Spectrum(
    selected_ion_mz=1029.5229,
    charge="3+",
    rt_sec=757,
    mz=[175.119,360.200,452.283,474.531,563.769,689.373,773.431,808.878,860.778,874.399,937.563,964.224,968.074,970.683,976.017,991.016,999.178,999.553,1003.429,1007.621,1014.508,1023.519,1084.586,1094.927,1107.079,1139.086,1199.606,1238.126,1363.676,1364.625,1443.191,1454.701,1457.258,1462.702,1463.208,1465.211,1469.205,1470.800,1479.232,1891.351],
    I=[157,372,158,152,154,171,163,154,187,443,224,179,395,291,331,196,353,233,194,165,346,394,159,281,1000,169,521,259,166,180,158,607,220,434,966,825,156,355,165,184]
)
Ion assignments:
m/z 175.119: y1
m/z 360.200: y3
m/z 452.283: b1
m/z 1023.519: p-H2O^3+
m/z 1107.079: y20^2+
m/z 1199.606: b18^2+
m/z 1238.126: y22^2+
m/z 1470.800: y14
Best candidate: [TMTpro]-FC[Carbamidomethyl]FDIETNERPGTITLQALSEANR, probability 90%
Molecular formula: C127[13C]7H213N35[15N]2O44S
Calculated monoisotopic mass: 3085.5463 Da
Precursor mass error: +0.2 ppm
Explained intensity: 26%
Cleavages seen: 7 of 23
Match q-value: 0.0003
Protein: Oligophrenin-1 (OPHN1, O60890)
Species: Homo sapiens
Order not fixed by the main ion series: F3-D4, I5-R10, P11-A18, L19-E21, A22-N23

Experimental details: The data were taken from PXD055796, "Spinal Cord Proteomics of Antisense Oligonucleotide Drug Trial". This one is from Homo sapiens. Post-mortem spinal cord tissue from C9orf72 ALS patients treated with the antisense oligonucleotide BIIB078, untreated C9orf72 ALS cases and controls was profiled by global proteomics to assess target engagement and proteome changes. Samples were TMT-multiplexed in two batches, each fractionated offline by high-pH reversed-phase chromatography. Conditions of this sample: run type: fraction series; material: spinal cord tissue; extract: high-pH reversed-phase peptide fraction; fraction: 87. Digestion of the proteins employed trypsin. MS instrument: Orbitrap Astral | fragmentation: HCD.